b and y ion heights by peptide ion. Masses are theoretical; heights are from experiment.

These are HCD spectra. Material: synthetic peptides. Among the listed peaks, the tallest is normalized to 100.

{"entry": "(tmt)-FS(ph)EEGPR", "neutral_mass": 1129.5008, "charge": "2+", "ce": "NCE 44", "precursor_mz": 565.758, "mass": [175.119,272.172,329.193,377.239,458.236,544.237,587.278,802.322], "int": [38,11,100,25,35,2,8,2], "label": ["y1","y2","y3","b1","y4","b2","y5","b4"]}

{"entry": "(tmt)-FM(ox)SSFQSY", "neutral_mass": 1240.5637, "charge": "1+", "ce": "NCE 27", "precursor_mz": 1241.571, "mass": [182.081,377.239,397.172,524.274,611.306,698.338,845.406,865.340,973.465,1060.497], "int": [1,33,2,27,20,43,59,6,100,69], "label": ["y1","b1","y3","b2","b3","b4","b5","y7","b6","b7"]}

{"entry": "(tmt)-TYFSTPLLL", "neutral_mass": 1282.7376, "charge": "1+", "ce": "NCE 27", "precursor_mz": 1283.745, "mass": [245.186,331.218,455.323,494.281,556.370,641.350,728.382,829.429,953.534,1039.566,1152.650], "int": [2,11,12,22,3,31,33,100,1,16,13], "label": ["y2","b1","y4","b2","y5","b3","b4","b5","y8","b7","b8"]}